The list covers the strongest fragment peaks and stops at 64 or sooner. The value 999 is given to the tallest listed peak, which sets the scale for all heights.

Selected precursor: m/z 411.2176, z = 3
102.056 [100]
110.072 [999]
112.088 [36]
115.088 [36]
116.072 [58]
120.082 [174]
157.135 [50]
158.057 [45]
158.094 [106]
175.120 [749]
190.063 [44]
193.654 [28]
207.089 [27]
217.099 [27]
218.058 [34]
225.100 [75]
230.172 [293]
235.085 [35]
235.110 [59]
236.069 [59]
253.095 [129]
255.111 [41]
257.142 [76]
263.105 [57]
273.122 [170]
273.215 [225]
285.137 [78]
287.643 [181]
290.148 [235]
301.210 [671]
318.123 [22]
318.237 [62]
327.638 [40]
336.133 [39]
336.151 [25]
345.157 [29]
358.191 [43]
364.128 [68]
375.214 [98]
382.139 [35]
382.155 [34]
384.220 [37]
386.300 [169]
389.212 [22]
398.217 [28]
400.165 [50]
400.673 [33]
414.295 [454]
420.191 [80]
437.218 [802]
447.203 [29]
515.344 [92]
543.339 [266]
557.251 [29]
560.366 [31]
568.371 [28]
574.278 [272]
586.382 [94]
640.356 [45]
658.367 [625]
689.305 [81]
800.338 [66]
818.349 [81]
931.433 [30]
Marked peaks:
175.120 → y1+
290.148 → y2+
437.218 → y3+
574.278 → y4+
287.643 → y4++
689.305 → y5+
345.157 → y5++
818.349 → y6+
931.433 → y7+
301.210 → b1+
414.295 → b2+
543.339 → b3+
658.367 → b4+
398.217 → b5++
158.094 → y1-NH3+
273.122 → y2-NH3+
420.191 → y3-NH3+
557.251 → y4-NH3+
336.151 → y5-H2O++
800.338 → y6-H2O+
400.673 → y6-H2O++
640.356 → b4-H2O+
389.212 → b5-H2O++
273.215 → a1+
386.300 → a2+
515.344 → a3+
225.100 → int. DH-CO
235.110 → int. FD-CO
253.095 → int. DH
257.142 → int. HF-CO
263.105 → int. FD
285.137 → int. HF
364.128 → int. EDH-H2O
382.139 → int. EDH
400.165 → int. DHF
102.056 → imm E
110.072 → imm H
112.088 → imm R-NH3
120.082 → imm F
230.172 → cleaved tag
Rank 1: [TMT6plex]-AIEDHFDR (confidence 0.99)
Modified residues: a TMT 6/10/11-plex tag on the N-terminus
Error: +9.2 ppm
Matched intensity: 88%
Protein: UTP--glucose-1-phosphate uridylyltransferase (Dhaf_4514, B8FWL7)
Position in protein: 65-72
Species: Desulfitobacterium hafniense
Observed mass: 1230.631 Da
Order not shown by the fragments: none

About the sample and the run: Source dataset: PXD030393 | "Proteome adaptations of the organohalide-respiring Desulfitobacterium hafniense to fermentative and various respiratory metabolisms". The origin of the sample is Desulfitobacterium hafniense DCB-2. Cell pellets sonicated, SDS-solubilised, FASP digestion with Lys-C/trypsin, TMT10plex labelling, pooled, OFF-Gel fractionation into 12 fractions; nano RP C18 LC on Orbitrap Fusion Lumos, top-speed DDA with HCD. Recorded for this sample: strain: DCB-2; material: cells; extract: OFF-Gel peptide fraction; fraction: 01. The digesting enzyme was trypsin. Tandem mass spectra were obtained on Orbitrap Fusion Lumos by means of HCD fragmentation.